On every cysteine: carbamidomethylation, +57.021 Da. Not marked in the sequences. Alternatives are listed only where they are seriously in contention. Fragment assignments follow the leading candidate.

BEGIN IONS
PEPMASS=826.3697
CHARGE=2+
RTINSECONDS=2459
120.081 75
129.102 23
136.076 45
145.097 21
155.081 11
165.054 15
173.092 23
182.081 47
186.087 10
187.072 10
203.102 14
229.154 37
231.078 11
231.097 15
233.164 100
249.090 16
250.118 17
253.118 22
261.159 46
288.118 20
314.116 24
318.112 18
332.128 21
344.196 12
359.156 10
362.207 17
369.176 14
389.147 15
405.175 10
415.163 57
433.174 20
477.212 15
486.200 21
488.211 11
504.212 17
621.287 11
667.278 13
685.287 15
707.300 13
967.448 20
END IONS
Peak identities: 182.081 y_1 +Y, 253.118 y_2 +A, 685.287 y_6, 261.159 b_2 +FI, 362.207 b_3 +T, 967.448 b_9, 621.287 y_6-CH4SO, 667.278 y_6-H2O, 344.196 b_3-H2O, 233.164 a_2, 145.097 int. TA-CO, 155.081 int. TA-H2O, 173.092 int. TA, 186.087 int. AN, 187.072 int. EG, 203.102 int. TE-CO, 231.078 int. M(+15.99)T-H2O, 231.097 int. TE, 249.090 int. M(+15.99)T, 288.118 int. TEG, 314.116 int. PSM(+15.99)-H2O, 332.128 int. PSM(+15.99), 359.156 int. TEGA, 433.174 int. PSM(+15.99)T, 504.212 int. PSM(+15.99)TA, 120.081 imm(F), 136.076 imm(Y)
Candidates, best first: {"FITEGAANYPSM(+15.99)TAY": "very likely"}
Mods: oxidation on M12
Precursor mass error: +0.8 ppm
Bond coverage: 5 of 14
Source protein: Ketol-acid reductoisomerase (NADP(+)) (ilvC, Q9HVA2)
Taxon: Pseudomonas aeruginosa
Observed mass: 1650.725 Da
Order not shown by the fragments: F1-I2, E4-Y9, P10-T13

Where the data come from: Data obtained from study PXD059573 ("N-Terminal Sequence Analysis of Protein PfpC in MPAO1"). Sample organism: Pseudomonas aeruginosa PAO1. Recorded for this sample: strain: MPAO1; extract: in-gel protease digest. Protein digestion was performed with chymotrypsin. These spectra were measured on Q Exactive HF.